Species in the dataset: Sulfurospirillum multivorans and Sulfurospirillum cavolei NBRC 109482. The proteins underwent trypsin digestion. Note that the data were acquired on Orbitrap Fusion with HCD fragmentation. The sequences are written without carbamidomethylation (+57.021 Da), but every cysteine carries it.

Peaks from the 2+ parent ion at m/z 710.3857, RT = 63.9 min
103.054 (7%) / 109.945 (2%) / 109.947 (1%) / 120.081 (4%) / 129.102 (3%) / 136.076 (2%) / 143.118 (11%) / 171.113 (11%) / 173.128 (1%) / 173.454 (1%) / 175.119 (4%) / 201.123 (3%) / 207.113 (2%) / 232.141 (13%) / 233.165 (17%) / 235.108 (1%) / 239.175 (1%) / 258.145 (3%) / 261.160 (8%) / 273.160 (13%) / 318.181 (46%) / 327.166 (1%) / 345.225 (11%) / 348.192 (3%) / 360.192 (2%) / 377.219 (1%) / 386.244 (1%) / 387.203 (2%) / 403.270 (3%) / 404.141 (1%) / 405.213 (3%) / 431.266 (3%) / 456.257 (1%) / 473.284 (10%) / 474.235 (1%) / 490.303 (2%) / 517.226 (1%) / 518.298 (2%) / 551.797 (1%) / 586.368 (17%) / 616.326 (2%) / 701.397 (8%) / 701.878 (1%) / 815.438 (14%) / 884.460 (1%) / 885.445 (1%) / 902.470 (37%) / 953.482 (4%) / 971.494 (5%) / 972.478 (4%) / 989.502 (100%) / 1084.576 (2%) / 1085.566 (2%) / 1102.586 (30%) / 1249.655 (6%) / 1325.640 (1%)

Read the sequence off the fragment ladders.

The precursor at m/z 710.3857 with charge 2+ has a neutral mass of 1418.757 Da.

In the y series, reading runs from the C-terminus and begins at water plus a proton (19.018):
y1 175.119: +156.101 = R
y2 232.141: +57.022 = G
y3 345.225: +113.084 = L/I
y4 473.284: +128.059 = Q
y5 586.368: +113.084 = L/I
y6 701.397: +115.029 = D
y7 815.438: +114.041 = N
y8 902.470: +87.032 = S
y9 989.502: +87.032 = S
y10 1102.586: +113.084 = L/I
y11 1249.655: +147.069 = F
Last y -> MH+ (whole peptide): 170.11 = a gap, perhaps A + V, or G + L/I

For the b series, read from the N-terminus and start from a proton (1.007):
b2 171.113: +170.106 = a gap, perhaps A + V, or G + L/I
b3 318.181: +147.068 = F
b4 431.266: +113.085 = L/I
b5 518.298: +87.032 = S

Result: [170.106]FLSSNDLQLGR, incomplete where a mass is shown. I and L are not distinguished.

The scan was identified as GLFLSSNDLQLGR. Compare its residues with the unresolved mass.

- GL: calculated 170.106, observed 170.106
Calculated mass 1418.752 Da; observed 1418.757 Da.

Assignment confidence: high, 99%
Fragment annotation: 120.08 immonium F, 143.12 a(2), 171.11 b(2), 173.13 internal LS-CO, 175.12 y(1), 201.12 internal LS, 232.14 y(2), 233.17 internal LF-CO, 261.16 internal LF, 318.18 b(3), 345.23 y(3), 348.19 internal FLS, 403.27 a(4), 404.14 internal SSND, 431.27 b(4), 456.26 y(4)-NH3, 473.28 y(4), 490.30 a(5), 518.30 b(5), 551.80 y(10)(2+), 586.37 y(5), 616.33 y(11)-H2O(2+), 701.40 y(6), 815.44 y(7), 884.46 y(8)-H2O, 885.45 y(8)-NH3, 902.47 y(8), 971.49 y(9)-H2O, 972.48 y(9)-NH3, 989.50 y(9), 1084.58 y(10)-H2O, 1085.57 y(10)-NH3, 1102.59 y(10), 1249.66 y(11)